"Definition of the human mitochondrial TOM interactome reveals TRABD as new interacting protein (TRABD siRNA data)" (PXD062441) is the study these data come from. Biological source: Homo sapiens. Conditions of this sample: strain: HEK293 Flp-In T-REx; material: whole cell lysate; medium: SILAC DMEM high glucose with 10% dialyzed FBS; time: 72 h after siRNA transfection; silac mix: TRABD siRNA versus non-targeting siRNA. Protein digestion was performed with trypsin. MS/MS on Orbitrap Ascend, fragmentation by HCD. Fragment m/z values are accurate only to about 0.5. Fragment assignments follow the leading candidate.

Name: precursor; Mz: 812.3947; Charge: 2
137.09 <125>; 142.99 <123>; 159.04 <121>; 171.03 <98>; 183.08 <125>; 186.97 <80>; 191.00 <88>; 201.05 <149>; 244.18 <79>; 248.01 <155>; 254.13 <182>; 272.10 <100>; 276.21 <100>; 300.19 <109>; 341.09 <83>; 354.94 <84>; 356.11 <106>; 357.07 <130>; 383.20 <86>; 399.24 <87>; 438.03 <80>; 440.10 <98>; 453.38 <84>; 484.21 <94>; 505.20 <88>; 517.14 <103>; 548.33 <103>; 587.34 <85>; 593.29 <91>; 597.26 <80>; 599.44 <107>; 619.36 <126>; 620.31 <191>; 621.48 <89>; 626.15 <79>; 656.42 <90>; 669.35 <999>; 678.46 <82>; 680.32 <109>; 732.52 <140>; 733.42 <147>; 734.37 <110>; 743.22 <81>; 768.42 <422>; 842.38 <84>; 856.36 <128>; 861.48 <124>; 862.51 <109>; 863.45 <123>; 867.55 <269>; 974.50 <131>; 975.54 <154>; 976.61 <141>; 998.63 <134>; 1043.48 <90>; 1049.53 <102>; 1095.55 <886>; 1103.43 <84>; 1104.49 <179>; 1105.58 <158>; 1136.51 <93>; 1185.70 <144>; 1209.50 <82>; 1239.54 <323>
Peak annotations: 669.35 (y5) | 768.42 (y6 +V) | 867.55 (y7 +V) | 998.63 (y8 +M) | 1095.55 (y9 +P) | 548.33 (y9++) | 1209.50 (y10 +N) | 171.03 (b2 +GI) | 300.19 (b3 +E) | 626.15 (b6 +DNP) | 856.36 (b8 +MV) | 597.26 (y10-NH3++) | 272.10 (a3)
Sequence: GIEDNPMVVPLC(cam)NR(+10), very strong
Theoretical neutral mass: 1622.7784 Da
Intensity explained: 37%
Cleavages seen: 8 of 13
Protein match: Valine--tRNA ligase (VARS1, P26640)
Protein's organism: Homo sapiens
Neutral mass: 1622.775 Da